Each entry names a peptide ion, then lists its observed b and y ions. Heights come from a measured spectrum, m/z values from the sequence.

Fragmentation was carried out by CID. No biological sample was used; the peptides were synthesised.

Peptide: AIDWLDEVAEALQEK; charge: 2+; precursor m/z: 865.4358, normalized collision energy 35
276.155 5 y(2)
300.155 4 b(3)
394.711 1 y(7)++
404.214 33 y(3)
444.245 1 y(8)++
486.235 21 b(4)
517.298 38 y(4)
566.280 1 y(10)++
588.335 54 y(5)
599.319 20 b(5)
622.822 1 y(11)++
714.346 13 b(6)
715.862 11 y(12)++
717.378 62 y(6)
773.375 11 y(13)++
788.415 100 y(7)
843.388 21 b(7)
887.483 32 y(8)
942.457 48 b(8)
1013.494 36 b(9)
1016.526 24 y(9)
1131.553 72 y(10)
1142.536 34 b(10)
1213.573 38 b(11)
1244.637 29 y(11)
1326.658 40 b(12)
1430.716 7 y(12)
1454.716 8 b(13)
1545.743 7 y(13)
1583.759 7 b(14)
1658.827 1 y(14)

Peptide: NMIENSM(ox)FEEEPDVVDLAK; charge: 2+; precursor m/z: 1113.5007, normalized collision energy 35
331.234 2 y(3)
359.175 5 b(3)
446.261 13 y(4)
488.217 4 b(4)
493.264 1 y(9)++
545.329 15 y(5)
602.260 3 b(5)
622.306 1 y(11)++
644.398 8 y(6)
689.292 3 b(6)
759.425 2 y(7)
769.358 2 y(13)++
812.874 1 y(14)++
836.328 3 b(7)
856.477 100 y(8)
869.896 3 y(15)++
934.417 6 y(16)++
983.396 8 b(8)
985.520 61 y(9)
990.959 14 y(17)++
1056.479 4 y(18)++
1114.563 1 y(10)
1241.481 15 b(10)
1243.605 28 y(11)
1370.524 37 b(11)
1390.674 25 y(12)
1537.709 11 y(13)
1582.604 2 b(13)
1624.741 11 y(14)
1681.672 7 b(14)
1738.784 10 y(15)
1780.740 8 b(15)
1867.827 9 y(16)
1895.767 3 b(16)
1980.911 1 y(17)

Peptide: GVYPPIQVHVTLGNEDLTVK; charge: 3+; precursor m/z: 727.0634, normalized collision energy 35
246.181 2 y(2)
288.174 1 y(5)++
320.160 100 b(3)
347.229 4 y(3)
409.716 1 y(7)++
417.213 10 b(4)
460.313 7 y(4)
494.769 4 y(9)++
496.272 1 b(9)++
514.266 1 b(5)
545.293 3 y(10)++
545.806 4 b(10)++
575.340 15 y(5)
594.827 4 y(11)++
596.330 14 b(11)++
627.350 8 b(6)
652.872 17 b(12)++
681.382 11 b(13)++
704.383 5 y(6)
712.891 21 y(13)++
738.404 2 b(14)++
755.409 8 b(7)
802.925 6 b(15)++
818.425 12 y(7)
833.462 6 y(15)++
854.477 5 b(8)
875.447 44 y(8)
916.981 3 b(17)++
988.531 12 y(9)
1089.579 15 y(10)
1090.604 8 b(10)
1188.647 3 y(11)
1191.652 2 b(11)
1361.758 1 b(13)

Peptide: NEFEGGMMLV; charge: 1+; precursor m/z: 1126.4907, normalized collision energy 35
362.211 1 y(3)
391.161 2 b(3)
493.251 1 y(4)
520.204 2 b(4)
550.273 1 y(5)
577.225 1 b(5)
607.294 6 y(6)
634.247 3 b(6)
736.337 6 y(7)
765.287 18 b(7)
883.405 11 y(8)
896.328 45 b(8)
1009.412 100 b(9)
1012.448 2 y(9)

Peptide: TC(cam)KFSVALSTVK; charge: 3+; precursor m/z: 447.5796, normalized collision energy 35
147.113 3 y(1)
174.118 1 y(3)++
217.634 1 y(4)++
246.181 4 y(2)
262.086 8 b(2)
269.128 1 b(4)++
274.176 10 y(5)++
309.695 18 y(6)++
312.644 4 b(5)++
347.229 9 y(3)
359.229 9 y(7)++
362.178 28 b(6)++
390.181 10 b(3)
397.697 26 b(7)++
434.261 74 y(4)
454.239 2 b(8)++
476.279 1 y(9)++
497.755 5 b(9)++
537.249 4 b(4)
540.327 25 y(10)++
547.345 80 y(5)
548.279 21 b(10)++
597.813 1 b(11)++
618.382 100 y(6)
620.342 19 y(11)++
624.281 14 b(5)
717.451 6 y(7)
723.349 23 b(6)
794.387 12 b(7)
804.483 1 y(8)
907.471 1 b(8)
951.551 1 y(9)
994.503 1 b(9)
1095.550 1 b(10)

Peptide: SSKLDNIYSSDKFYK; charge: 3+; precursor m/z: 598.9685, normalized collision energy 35
175.071 1 b(2)
229.126 1 y(3)++
266.142 1 b(5)++
293.173 11 y(4)++
303.166 3 b(3)
310.176 6 y(2)
323.164 2 b(6)++
350.687 1 y(5)++
379.706 2 b(7)++
394.203 7 y(6)++
416.250 8 b(4)
437.719 25 y(7)++
457.245 10 y(3)
461.237 3 b(8)++
504.753 3 b(9)++
519.251 49 y(8)++
531.277 12 b(5)
548.269 2 b(10)++
575.793 10 y(9)++
585.340 20 y(4)
605.783 1 b(11)++
632.814 22 y(10)++
645.320 35 b(6)
669.830 4 b(12)++
690.328 40 y(11)++
700.366 10 y(5)
743.365 14 b(13)++
746.870 100 y(12)++
758.404 68 b(7)
787.398 29 y(6)
810.917 42 y(13)++
824.896 32 b(14)++
854.433 3 y(14)++
874.430 92 y(7)
921.468 8 b(8)
1008.500 2 b(9)
1037.494 39 y(8)
1095.532 1 b(10)
1150.578 1 y(9)
1210.559 6 b(11)
1264.621 1 y(10)
1338.654 1 b(12)
1379.648 1 y(11)

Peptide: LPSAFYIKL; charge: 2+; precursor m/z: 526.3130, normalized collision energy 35
211.144 9 b(2)
260.197 9 y(2)
298.176 2 b(3)
342.210 2 y(5)++
369.213 3 b(4)
373.281 3 y(3)
377.729 1 y(6)++
421.245 1 y(7)++
460.766 5 b(8)++
469.771 100 y(8)++
516.282 4 b(5)
536.344 5 y(4)
679.345 8 b(6)
683.413 11 y(5)
754.450 5 y(6)
792.429 24 b(7)
841.482 28 y(7)
920.524 6 b(8)
938.535 10 y(8)

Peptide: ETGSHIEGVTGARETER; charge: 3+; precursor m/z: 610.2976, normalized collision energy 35
175.119 5 y(1)
203.108 2 y(3)++
231.098 2 b(2)
288.119 1 b(3)
304.162 2 y(2)
313.151 1 b(6)++
345.680 2 y(5)++
375.151 3 b(4)
381.199 2 y(6)++
405.209 7 y(3)
406.183 2 b(8)++
409.709 6 y(7)++
460.233 14 y(8)++
506.241 1 b(10)++
509.767 6 y(9)++
512.210 8 b(5)
534.252 65 y(4)
538.278 66 y(10)++
570.270 7 b(12)++
602.799 78 y(11)++
625.294 5 b(6)
648.321 4 b(13)++
659.341 100 y(12)++
690.353 2 y(5)
727.871 53 y(13)++
754.337 7 b(7)
761.390 4 y(6)
763.366 2 b(15)++
771.387 7 y(14)++
799.898 52 y(15)++
811.358 2 b(8)
827.887 17 b(16)++
850.422 2 y(16)++
910.427 1 b(9)
919.459 1 y(8)
1018.528 1 y(9)
1075.549 1 y(10)
1139.533 1 b(12)
1204.592 1 y(11)

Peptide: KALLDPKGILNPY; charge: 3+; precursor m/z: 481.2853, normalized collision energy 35
157.115 1 b(3)++
182.081 2 y(1)
200.139 1 b(2)
271.171 1 b(5)++
279.134 36 y(2)
313.223 1 b(3)
383.745 1 b(7)++
393.177 2 y(3)
426.307 2 b(4)
451.261 15 y(8)++
468.797 2 b(9)++
506.261 1 y(4)
508.774 1 y(9)++
525.340 5 b(10)++
541.334 20 b(5)
565.316 1 y(10)++
582.361 100 b(11)++
619.345 1 y(5)
621.858 1 y(11)++
630.887 9 b(12)++
638.387 1 b(6)
657.377 1 y(12)++
676.366 1 y(6)
766.482 1 b(7)
804.461 1 y(7)
823.504 1 b(8)
901.514 1 y(8)
936.588 1 b(9)
1016.541 1 y(9)
1049.672 1 b(10)
1129.625 1 y(10)